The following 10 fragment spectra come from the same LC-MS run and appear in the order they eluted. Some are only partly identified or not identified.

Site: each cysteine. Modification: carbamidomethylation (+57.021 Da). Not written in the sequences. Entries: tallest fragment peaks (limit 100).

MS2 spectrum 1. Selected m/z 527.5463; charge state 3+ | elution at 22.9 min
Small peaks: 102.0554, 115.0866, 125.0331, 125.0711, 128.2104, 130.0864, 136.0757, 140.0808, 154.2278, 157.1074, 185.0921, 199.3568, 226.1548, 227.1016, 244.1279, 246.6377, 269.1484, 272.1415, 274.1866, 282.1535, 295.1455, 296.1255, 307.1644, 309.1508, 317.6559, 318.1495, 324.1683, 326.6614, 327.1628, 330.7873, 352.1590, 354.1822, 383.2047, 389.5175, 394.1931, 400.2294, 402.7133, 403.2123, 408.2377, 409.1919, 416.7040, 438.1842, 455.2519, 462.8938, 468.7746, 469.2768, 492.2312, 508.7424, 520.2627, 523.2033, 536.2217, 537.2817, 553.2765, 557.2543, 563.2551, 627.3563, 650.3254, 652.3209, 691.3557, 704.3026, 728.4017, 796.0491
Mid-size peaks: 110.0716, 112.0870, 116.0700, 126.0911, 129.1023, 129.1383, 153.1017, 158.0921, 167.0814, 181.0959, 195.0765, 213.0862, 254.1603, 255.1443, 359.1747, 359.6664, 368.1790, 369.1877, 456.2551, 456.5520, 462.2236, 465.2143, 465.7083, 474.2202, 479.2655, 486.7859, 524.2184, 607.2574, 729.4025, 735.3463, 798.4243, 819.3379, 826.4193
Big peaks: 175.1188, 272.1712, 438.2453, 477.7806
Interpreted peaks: 110.07 = Imm-H; 112.09 = Imm-R-NH3; 157.11 = y1-H2O; 158.09 = y1-NH3; 175.12 = y1; 185.09 = internal PD-CO; 213.09 = internal PD; 227.10 = b2-NH3; 244.13 = b2; 254.16 = y2-H2O; 255.14 = y2-NH3; 269.15 = b4++; 272.17 = y2; 317.66 = b5-H2O++; 318.15 = b5-NH3++; 326.66 = b5++; 368.18 = b6-H3PO4++; 383.20 = b3-NH3; 400.23 = b3; 409.19 = internal DRH; 416.70 = b7-H3PO4++; 438.25 = y4-H3PO4; 474.22 = b8-H3PO4++; 520.26 = b4-NH3; 523.20 = b8++; 524.22 = internal DRHD; 536.22 = y4; 537.28 = b4; 553.28 = y5-H3PO4; 650.33 = y6-H3PO4; 652.32 = b5; 735.35 = b6-H3PO4
Proposed peptide: KDRHDT[Phospho]PDPS[Phospho]PR, 99%
Elemental formula: C58H95N21O27P2
Calculated monoisotopic mass: 1579.6182 Da
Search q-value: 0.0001
Protein match: BUD13 homolog (BUD13, Q9BRD0)
Neutral mass: 1579.617 Da
Order not shown by the fragments: K1-D2, T6-D8, P9-S10

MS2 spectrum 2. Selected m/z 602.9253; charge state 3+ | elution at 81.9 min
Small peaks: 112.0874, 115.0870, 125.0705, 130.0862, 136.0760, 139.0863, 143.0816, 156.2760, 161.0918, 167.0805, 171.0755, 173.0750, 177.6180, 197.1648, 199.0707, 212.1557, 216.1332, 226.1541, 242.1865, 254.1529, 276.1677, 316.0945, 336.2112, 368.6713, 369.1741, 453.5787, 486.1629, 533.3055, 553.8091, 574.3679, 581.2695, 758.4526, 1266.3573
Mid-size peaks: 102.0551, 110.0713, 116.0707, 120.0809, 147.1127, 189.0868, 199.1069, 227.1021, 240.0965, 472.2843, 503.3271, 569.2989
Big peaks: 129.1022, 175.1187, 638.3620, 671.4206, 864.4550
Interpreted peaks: 102.06 = Imm-E; 112.09 = Imm-R-NH3; 161.09 = a2; 171.08 = b2-H2O; 175.12 = y1; 189.09 = b2; 336.21 = y6++; 503.33 = y4; 574.37 = y5; 671.42 = y6; 758.45 = y7
Proposed peptide: STS[Phospho]MDSGSSESPASLKR, 25% / STSMDSGS[Phospho]SESPASLKR, 20% / STSMDSGSS[Phospho]ESPASLKR, 20% / STSMDS[Phospho]GSSESPASLKR, 20%
Protein match: Intersectin-1 (ITSN1, Q15811)
Neutral mass: 1805.754 Da

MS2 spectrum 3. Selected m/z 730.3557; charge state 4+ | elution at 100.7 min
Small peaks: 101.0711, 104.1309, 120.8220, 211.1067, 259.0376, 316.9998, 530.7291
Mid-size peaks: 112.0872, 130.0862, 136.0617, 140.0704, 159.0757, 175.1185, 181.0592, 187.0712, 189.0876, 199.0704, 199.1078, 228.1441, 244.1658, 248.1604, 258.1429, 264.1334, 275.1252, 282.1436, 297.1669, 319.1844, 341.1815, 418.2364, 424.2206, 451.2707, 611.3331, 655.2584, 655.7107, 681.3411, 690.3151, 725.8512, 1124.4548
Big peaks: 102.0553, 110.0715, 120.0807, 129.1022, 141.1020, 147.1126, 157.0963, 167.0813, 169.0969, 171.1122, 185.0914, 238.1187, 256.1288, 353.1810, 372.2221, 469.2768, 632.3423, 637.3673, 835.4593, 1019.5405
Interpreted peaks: 101.07 = Imm-Q; 102.06 = Imm-E; 112.09 = Imm-R-NH3; 129.10 = y1-H2O; 130.09 = y1-NH3; 147.11 = y1; 228.14 = b2; 238.12 = internal PAS-H2O; 256.13 = internal PAS; 258.14 = y2-NH3; 264.13 = internal PSP-H2O; 282.14 = internal PSP; 297.17 = b3-H3PO4; 319.18 = y6++; 353.18 = internal PASP; 372.22 = y3; 418.24 = y8++; 469.28 = y4; 637.37 = y6; 725.85 = precursor-H2O++++; 835.46 = y8; 1019.54 = y10; 1124.45 = b10
Proposed peptide: RAS[Phospho]NEKESAAPASPAPSPAPSPTPAPPQK, 45% / RASNEKES[Phospho]AAPASPAPSPAPSPTPAPPQK, 25% / RASNEKESAAPAS[Phospho]PAPSPAPSPTPAPPQK, 10%
Protein match: MAP7 domain-containing protein 1 (MAP7D1, Q3KQU3)
Neutral mass: 2917.394 Da

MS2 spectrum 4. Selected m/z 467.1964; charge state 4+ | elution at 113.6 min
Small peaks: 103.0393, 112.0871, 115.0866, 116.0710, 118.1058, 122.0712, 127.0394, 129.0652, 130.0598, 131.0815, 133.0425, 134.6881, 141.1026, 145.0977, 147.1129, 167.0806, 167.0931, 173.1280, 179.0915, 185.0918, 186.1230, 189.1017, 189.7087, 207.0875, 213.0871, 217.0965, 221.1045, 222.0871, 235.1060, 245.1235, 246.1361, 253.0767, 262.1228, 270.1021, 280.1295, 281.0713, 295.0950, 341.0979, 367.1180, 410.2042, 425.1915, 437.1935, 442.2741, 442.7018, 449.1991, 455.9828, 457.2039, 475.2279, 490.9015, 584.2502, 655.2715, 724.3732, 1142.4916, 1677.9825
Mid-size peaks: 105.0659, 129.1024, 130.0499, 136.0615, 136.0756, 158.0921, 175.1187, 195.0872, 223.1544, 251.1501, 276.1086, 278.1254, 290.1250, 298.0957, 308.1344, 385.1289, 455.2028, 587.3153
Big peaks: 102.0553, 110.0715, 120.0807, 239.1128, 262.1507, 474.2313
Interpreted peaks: 102.06 = Imm-E; 110.07 = Imm-H; 112.09 = Imm-R-NH3; 120.08 = Imm-F; 133.04 = Imm-C(cam); 158.09 = y1-NH3; 175.12 = y1; 185.09 = internal PD-CO; 213.09 = internal PD; 221.10 = b2-H2O; 223.15 = internal HL-CO; 239.11 = b2; 245.12 = y2-NH3; 251.15 = internal HL; 262.15 = y2; 270.10 = internal CH-CO; 298.10 = internal CH; 308.13 = b3-H3PO4; 367.12 = internal SCH-H2O; 385.13 = internal SCH; 442.70 = y7++; 455.20 = b4-H3PO4; 457.20 = y4-NH3; 474.23 = y4; 584.25 = b5-H3PO4; 587.32 = y5; 724.37 = y6
Proposed peptide: THS[Phospho]FENVSCHLPDSR, 90% / THSFENVS[Phospho]CHLPDSR, 5%
Elemental formula: C74H113N24O29PS
Calculated monoisotopic mass: 1864.7564 Da
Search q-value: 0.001
Protein match: DENN domain-containing protein 4C (DENND4C, Q5VZ89)
Neutral mass: 1864.756 Da
Order not shown by the fragments: T1-H2, S3-S8, P12-D13

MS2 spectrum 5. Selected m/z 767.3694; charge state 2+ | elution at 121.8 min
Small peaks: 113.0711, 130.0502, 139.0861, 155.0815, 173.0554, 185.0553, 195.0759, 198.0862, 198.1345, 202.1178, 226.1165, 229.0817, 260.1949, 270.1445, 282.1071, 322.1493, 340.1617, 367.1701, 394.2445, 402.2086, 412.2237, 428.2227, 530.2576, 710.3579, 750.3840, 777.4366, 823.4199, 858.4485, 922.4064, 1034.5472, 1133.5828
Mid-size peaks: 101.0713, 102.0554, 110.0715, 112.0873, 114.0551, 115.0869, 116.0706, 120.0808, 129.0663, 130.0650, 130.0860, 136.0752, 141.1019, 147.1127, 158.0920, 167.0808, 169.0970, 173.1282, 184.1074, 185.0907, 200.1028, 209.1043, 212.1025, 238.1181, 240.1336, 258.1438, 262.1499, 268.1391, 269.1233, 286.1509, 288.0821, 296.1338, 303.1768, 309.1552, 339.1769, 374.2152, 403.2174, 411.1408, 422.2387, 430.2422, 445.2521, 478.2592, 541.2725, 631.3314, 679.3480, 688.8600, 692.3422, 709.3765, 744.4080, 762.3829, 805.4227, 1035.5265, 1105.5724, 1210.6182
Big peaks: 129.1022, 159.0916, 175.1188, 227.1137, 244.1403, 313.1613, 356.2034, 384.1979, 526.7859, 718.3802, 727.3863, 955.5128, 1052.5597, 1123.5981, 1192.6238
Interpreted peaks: 101.07 = Imm-Q; 112.09 = Imm-R-NH3; 141.10 = internal AP-CO; 158.09 = y1-NH3; 159.09 = Imm-W; 169.10 = internal AP; 175.12 = y1; 184.11 = internal PN-CO; 200.10 = internal AQ; 212.10 = internal PN; 227.11 = b2-NH3; 244.14 = b2; 286.15 = y2-NH3; 303.18 = y2; 309.16 = internal PPN; 313.16 = b3-H3PO4; 356.20 = y3-H2O; 374.22 = y3; 384.20 = b4-H3PO4; 403.22 = b8-H3PO4++; 411.14 = b3; 422.24 = internal PPNL; 428.22 = y4-NH3; 445.25 = y4; 478.26 = y8++; 526.79 = y9++; 631.33 = y5; 692.34 = b7-H3PO4; 718.38 = precursor-H3PO4++; 727.39 = y6-NH3; 744.41 = y6; 805.42 = b8-H3PO4; 858.45 = y7; 955.51 = y8; 1035.53 = y9-NH3; 1052.56 = y9; 1123.60 = y10; 1133.58 = b11-H3PO4; 1192.62 = y11-H3PO4
Proposed peptide: SRS[Phospho]APPNLWAAQR, 99%
Elemental formula: C63H101N22O21P
Calculated monoisotopic mass: 1532.7249 Da
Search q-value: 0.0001
Protein match: Bcl2-associated agonist of cell death (BAD, Q92934)
Neutral mass: 1532.724 Da
Order not shown by the fragments: S1-R2

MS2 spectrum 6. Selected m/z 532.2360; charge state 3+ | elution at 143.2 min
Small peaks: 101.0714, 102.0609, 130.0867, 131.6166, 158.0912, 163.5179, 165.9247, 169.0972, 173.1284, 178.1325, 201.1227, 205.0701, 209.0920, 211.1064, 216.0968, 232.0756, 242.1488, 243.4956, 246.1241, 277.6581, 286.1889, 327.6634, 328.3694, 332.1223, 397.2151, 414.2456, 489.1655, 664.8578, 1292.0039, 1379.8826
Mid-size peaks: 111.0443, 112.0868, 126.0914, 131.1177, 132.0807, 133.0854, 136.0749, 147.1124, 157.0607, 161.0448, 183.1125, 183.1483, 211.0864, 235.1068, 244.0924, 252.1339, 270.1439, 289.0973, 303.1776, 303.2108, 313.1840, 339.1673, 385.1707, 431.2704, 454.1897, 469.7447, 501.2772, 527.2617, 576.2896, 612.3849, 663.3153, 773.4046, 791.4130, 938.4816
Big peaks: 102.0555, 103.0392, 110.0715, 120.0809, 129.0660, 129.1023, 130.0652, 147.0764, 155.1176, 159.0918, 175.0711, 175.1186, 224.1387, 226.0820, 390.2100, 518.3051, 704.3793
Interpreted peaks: 101.07 = Imm-Q; 112.09 = Imm-R-NH3; 120.08 = Imm-F; 129.10 = y1-H2O; 130.09 = y1-NH3; 147.08 = a2; 147.11 = y1; 157.06 = b2-H2O; 159.09 = Imm-W; 175.07 = b2; 244.09 = b3-H3PO4; 286.19 = y2-NH3; 303.21 = y2; 414.25 = y3-NH3; 431.27 = y3; 469.74 = y7++; 501.28 = y4-NH3; 518.31 = y4; 527.26 = y8++; 704.38 = y5; 773.40 = y6-H2O; 791.41 = y6; 938.48 = y7
Proposed peptide: SSS[Phospho]LSDFSWSQRK, 65% / SSSLS[Phospho]DFSWSQRK, 15% / SS[Phospho]SLSDFSWSQRK, 15% / S[Phospho]SSLSDFSWSQRK, 10%
Protein match: Cytohesin-interacting protein (CYTIP, O60759)
Neutral mass: 1593.686 Da

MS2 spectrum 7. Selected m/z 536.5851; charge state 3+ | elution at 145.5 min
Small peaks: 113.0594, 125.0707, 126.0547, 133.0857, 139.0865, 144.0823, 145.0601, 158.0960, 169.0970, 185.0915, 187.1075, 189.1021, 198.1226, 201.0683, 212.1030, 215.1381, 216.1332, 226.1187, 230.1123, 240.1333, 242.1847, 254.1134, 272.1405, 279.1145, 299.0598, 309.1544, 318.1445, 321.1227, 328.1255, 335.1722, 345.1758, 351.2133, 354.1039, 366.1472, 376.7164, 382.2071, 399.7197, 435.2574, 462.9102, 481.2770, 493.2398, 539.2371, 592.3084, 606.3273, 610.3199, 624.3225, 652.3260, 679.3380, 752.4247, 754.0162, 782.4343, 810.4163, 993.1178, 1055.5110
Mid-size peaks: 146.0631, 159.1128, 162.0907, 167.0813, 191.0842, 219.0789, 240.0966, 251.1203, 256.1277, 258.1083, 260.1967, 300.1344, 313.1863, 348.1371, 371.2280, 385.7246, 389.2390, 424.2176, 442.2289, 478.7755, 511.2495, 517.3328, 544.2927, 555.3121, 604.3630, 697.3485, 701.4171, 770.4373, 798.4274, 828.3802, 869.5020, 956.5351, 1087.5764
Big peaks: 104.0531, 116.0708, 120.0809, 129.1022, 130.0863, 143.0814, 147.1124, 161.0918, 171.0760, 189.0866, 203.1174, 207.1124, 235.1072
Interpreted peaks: 104.05 = Imm-M; 120.08 = Imm-F; 129.10 = y1-H2O; 130.09 = y1-NH3; 147.11 = y1; 161.09 = a2; 171.08 = b2-H2O; 189.09 = b2; 242.18 = y2-H2O; 258.11 = b3-H2O; 260.20 = y2; 313.19 = internal PSK; 345.18 = internal SKE; 348.14 = internal SFM-H2O; 351.21 = y6++; 354.10 = internal SVS[Phospho]; 366.15 = internal SFM; 371.23 = y3-H2O; 385.72 = y7-H3PO4++; 389.24 = y3; 435.26 = y8-H3PO4++; 442.23 = internal PSKE; 478.78 = y9-H3PO4++; 517.33 = y4; 544.29 = y10-H3PO4++; 555.31 = internal PSKEI; 604.36 = y5; 701.42 = y6; 770.44 = y7-H3PO4; 869.50 = y8-H3PO4; 956.54 = y9-H3PO4; 1087.58 = y10-H3PO4
Proposed peptide: STSFMSVS[Phospho]PSKEIK, 99%
Elemental formula: C66H111N16O26PS
Calculated monoisotopic mass: 1606.7314 Da
Protein match: DEP domain-containing mTOR-interacting protein (DEPTOR, Q8TB45)
Neutral mass: 1606.733 Da
Order not shown by the fragments: S1-T2, S3-S8

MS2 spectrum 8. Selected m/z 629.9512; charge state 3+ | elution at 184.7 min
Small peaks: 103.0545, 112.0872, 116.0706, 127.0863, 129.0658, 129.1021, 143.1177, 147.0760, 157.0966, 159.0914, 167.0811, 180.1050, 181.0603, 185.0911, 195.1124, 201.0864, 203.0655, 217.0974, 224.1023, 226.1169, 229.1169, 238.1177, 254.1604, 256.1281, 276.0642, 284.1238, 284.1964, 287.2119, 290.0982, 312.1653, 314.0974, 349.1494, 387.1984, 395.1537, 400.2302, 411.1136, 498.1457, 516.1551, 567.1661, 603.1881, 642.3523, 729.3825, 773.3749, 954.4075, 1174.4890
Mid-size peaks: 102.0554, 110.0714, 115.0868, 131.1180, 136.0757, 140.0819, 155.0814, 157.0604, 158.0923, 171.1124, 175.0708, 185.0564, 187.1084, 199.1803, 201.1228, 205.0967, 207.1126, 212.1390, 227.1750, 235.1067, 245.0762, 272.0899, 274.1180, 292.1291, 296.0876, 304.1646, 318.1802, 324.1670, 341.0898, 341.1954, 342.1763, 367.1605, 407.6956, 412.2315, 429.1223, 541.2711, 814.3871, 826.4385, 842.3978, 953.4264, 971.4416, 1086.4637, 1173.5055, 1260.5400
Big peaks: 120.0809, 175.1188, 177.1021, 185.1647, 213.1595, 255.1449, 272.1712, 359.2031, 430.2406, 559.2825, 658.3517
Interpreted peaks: 102.06 = Imm-E; 112.09 = Imm-R-NH3; 120.08 = Imm-F; 143.12 = internal LG-CO; 147.08 = internal SS-CO; 157.06 = internal SS-H2O; 157.10 = internal SP-CO; 158.09 = y1-NH3; 167.08 = internal SP-H2O; 171.11 = internal LG; 175.07 = internal SS; 175.12 = y1; 177.10 = internal GF-CO; 180.11 = y3++; 185.06 = internal SD-H2O; 185.09 = internal SP; 185.16 = a2; 199.18 = internal LL-CO; 201.09 = internal EA; 201.12 = internal VE-CO; 203.07 = internal SD; 205.10 = internal GF; 207.11 = y4-NH3++; 213.16 = b2; 217.10 = internal FS-H2O; 227.18 = internal LL; 229.12 = internal VE; 235.11 = internal FS; 238.12 = internal ASP-H2O; 245.08 = internal DE; 254.16 = y2-H2O; 255.14 = y2-NH3; 256.13 = internal ASP; 272.09 = internal SSD-H2O; 272.17 = y2; 274.12 = internal GFS-H2O; 284.20 = internal LLG; 290.10 = internal SSD; 292.13 = internal GFS; 318.18 = internal LGF; 341.20 = y3-H2O; 342.18 = y3-NH3; 359.20 = y3; 412.23 = y4-H2O; 430.24 = y4; 541.27 = y5-H2O; 559.28 = y5; 658.35 = y6; 773.37 = y7; 842.40 = y8-H3PO4; 971.44 = y9-H3PO4; 1086.46 = y10-H3PO4; 1173.51 = y11-H3PO4; 1260.54 = y12-H3PO4
Proposed peptide: VLLGFSSDES[Phospho]DVEASPR, 95%
Elemental formula: C77H123N20O33P
Calculated monoisotopic mass: 1886.8299 Da
Protein match: Inner nuclear membrane protein Man1 (LEMD3, Q9Y2U8)
Neutral mass: 1886.832 Da
Order not shown by the fragments: V1-L2, L3-S10

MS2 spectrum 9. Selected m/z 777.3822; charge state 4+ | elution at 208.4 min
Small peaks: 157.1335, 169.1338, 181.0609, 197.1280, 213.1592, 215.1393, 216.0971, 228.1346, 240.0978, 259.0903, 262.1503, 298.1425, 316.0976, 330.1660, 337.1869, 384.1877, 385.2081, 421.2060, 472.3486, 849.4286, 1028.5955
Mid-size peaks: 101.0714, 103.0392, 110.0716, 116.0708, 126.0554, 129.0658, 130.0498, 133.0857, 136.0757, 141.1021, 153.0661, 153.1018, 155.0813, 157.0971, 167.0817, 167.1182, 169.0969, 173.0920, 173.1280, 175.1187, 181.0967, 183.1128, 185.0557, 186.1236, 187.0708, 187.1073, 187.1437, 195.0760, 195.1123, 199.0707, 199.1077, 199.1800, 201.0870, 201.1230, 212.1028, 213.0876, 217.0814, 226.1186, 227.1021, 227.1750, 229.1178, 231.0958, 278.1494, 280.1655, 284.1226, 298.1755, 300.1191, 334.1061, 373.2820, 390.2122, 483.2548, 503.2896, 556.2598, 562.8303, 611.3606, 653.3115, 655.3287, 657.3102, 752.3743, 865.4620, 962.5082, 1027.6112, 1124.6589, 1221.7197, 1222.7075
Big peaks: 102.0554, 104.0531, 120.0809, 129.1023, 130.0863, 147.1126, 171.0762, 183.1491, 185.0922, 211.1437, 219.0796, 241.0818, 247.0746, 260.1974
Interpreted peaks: 102.06 = Imm-E; 104.05 = Imm-M; 129.10 = y1-H2O; 130.09 = y1-NH3; 147.11 = y1; 187.14 = y3++; 219.08 = a2; 247.07 = b2; 260.20 = y2; 280.17 = internal SPL-H2O; 298.18 = internal SPL; 316.10 = b3-H2O; 330.17 = internal TEV; 334.11 = b3; 373.28 = y3; 421.21 = internal PPPE; 472.35 = y4; 556.26 = internal PETEV; 562.83 = y10++; 611.36 = y11++; 653.31 = internal PPETEV; 655.33 = internal PETEVV; 1027.61 = y9; 1124.66 = y10; 1221.72 = y11
Proposed peptide: DMSPLS[Phospho]ETEMALGKDVTPPPETEVVLIK, 50% / DMSPLSET[Phospho]EMALGKDVTPPPETEVVLIK, 15% / DMSPLSETEMALGKDVT[Phospho]PPPETEVVLIK, 15% / DMS[Phospho]PLSETEMALGKDVTPPPETEVVLIK, 5%
Protein match: Microtubule-associated protein 4 (MAP4, P27816)
Neutral mass: 3105.500 Da

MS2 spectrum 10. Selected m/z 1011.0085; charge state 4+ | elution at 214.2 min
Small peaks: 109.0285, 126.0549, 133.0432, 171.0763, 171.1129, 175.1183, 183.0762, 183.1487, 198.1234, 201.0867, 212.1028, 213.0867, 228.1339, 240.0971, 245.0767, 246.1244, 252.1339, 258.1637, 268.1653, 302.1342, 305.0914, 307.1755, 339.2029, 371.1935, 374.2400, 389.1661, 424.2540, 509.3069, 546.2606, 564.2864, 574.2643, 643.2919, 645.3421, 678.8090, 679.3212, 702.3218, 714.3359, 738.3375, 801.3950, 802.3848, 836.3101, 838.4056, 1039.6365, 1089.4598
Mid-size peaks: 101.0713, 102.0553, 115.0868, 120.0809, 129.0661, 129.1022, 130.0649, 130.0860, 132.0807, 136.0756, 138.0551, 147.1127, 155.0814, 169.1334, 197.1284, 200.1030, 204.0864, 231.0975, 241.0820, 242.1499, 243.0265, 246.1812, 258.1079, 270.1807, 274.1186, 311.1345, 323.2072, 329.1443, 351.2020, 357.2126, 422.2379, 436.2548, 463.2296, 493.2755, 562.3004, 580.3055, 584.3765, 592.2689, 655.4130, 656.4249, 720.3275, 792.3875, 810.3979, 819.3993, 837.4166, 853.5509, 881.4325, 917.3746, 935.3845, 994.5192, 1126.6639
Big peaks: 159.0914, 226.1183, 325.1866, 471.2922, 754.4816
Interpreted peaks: 101.07 = Imm-Q; 102.06 = a1; 129.10 = y1-H2O; 130.09 = y1-NH3; 133.04 = Imm-C(cam); 147.11 = y1; 159.09 = Imm-W; 240.10 = b3-H2O; 242.15 = internal VAA; 246.18 = y2; 252.13 = internal PGP; 258.11 = b3; 268.17 = internal PVA; 270.18 = internal VVA; 302.13 = internal TEA; 305.09 = internal CSG; 311.13 = internal QEA-H2O; 325.19 = internal PVQ; 329.14 = internal QEA; 339.20 = internal LPQ; 351.20 = internal VPGP; 357.21 = y3-NH3; 371.19 = internal LQE; 374.24 = y3; 389.17 = internal ASTE; 422.24 = internal PGPVA; 424.25 = internal PVQV; 471.29 = y4; 493.28 = internal PGPVAA; 584.38 = y5; 655.41 = y6; 738.34 = b8-H3PO4; 754.48 = y7; 836.31 = b8; 837.42 = b9-H3PO4; 853.55 = y8; 917.37 = b9-H2O; 935.38 = b9; 1039.64 = y9; 1089.46 = b11; 1126.66 = y10
Proposed peptide: EGASS[Phospho]PVQVPGPVAASTEALLQEAQCSGLSWVVALPQVK, 75% / EGAS[Phospho]SPVQVPGPVAASTEALLQEAQCSGLSWVVALPQVK, 15%
Protein match: Methyl-CpG-binding domain protein 1 (MBD1, Q9UIS9)
Neutral mass: 4040.005 Da

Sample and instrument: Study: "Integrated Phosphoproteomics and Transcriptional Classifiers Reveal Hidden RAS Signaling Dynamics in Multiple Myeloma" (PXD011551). The sample material stems from Homo sapiens. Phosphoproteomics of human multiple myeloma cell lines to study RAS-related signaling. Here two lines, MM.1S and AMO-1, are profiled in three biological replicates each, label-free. Digestion enzyme: trypsin. Acquisition details: instrument Q Exactive Plus, fragmentation HCD.